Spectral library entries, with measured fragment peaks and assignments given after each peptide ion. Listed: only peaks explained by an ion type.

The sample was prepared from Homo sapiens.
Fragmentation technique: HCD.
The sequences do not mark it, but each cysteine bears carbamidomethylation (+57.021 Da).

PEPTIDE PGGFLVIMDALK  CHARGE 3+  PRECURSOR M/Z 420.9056
1. 104.0535|15 (imm. M)
2. 120.0813|15 (imm. F)
3. 127.0871|4 (a2)
4. 129.1027|19 (y1-H2O)
5. 130.0868|16 (y1-NH3)
6. 147.1134|30 (y1)
7. 155.0819|20 (b2)
8. 157.1340|5 (int. AL-CO)
9. 159.0768|2 (int. DA-CO)
10. 177.1029|3 (int. GF-CO)
11. 184.1082|4 (a3)
12. 185.1288|2 (int. AL)
13. 185.1656|6 (int. LV-CO)
14. 187.0723|7 (int. DA)
15. 205.0980|2 (int. GF)
16. 212.1037|58 (b3)
17. 213.1602|2 (int. LV)
18. 217.1373|14 (int. IM-CO)
19. 219.0802|4 (int. MD-CO)
20. 233.1653|2 (int. FL-CO)
21. 242.1870|3 (y2-H2O)
22. 245.1324|7 (int. IM)
23. 247.0754|27 (int. MD)
24. 260.1978|21 (y2)
25. 261.1604|3 (int. FL)
26. 262.1194|6 (int. GGF)
27. 300.1570|7 (int. DAL)
28. 318.1125|51 (int. MDA)
29. 318.1817|4 (int. GFL)
30. 331.1770|82 (a4)
31. 331.2353|22 (y3)
32. 345.6989|2 (y6++)
33. 359.1720|100 (b4)
34. 375.2039|4 (int. GGFL)
35. 431.1971|18 (int. IMDA)
36. 444.2620|55 (a5)
37. 446.2629|35 (y4)
38. 454.2474|2 (b5-H2O)
39. 472.2568|76 (b5)
40. 543.3297|13 (a6)
41. 571.3253|23 (b6)
42. 577.3024|63 (y5)
43. 684.4141|2 (b7)
44. 690.3866|47 (y6)
45. 789.4605|4 (y7)
Assignment confidence: very high, 99%